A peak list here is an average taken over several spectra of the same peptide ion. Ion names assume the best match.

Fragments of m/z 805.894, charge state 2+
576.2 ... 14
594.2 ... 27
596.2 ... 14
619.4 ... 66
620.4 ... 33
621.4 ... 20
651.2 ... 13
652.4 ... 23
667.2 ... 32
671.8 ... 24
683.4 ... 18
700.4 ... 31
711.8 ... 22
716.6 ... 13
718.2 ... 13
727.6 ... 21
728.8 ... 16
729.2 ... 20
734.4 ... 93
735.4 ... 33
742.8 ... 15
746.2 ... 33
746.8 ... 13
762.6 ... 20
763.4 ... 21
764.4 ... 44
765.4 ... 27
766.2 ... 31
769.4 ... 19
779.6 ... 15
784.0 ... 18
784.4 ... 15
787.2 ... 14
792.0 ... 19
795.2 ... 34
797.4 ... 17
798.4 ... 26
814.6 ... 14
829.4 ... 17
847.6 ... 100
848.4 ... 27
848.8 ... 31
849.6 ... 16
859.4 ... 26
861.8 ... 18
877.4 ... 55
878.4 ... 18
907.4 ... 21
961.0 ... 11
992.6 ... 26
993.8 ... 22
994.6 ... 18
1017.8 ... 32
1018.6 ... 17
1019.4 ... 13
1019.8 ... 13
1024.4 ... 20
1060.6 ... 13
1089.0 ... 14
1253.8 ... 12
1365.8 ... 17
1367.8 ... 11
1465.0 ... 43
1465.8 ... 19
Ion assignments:
ion	m/z
y5	619.4
y6 +D	734.4
y7 +L	847.6
y9 +GI	1017.8
b5	594.2
b6 +G	651.2
b7 +I	764.4
b8 +L	877.4
b9 +D	992.6
b12 +PYL	1365.8
b13 +V	1465.0
b5-H2O	576.2
b8-H2O	859.4
y5 isotope	620.4
y6 isotope	735.4
b7 isotope	765.4
y7 isotope	848.4
b8 isotope	878.4
b13 isotope	1465.8
Candidate: DM(+15.99)MEAGILDPYLVK, 60%; alternatively DMM(+15.99)EAGILDPYLVK, 35%

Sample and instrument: Species sampled: Danio rerio. The method of fragmentation was CID. Expect fragment mass errors of up to 0.5 m/z.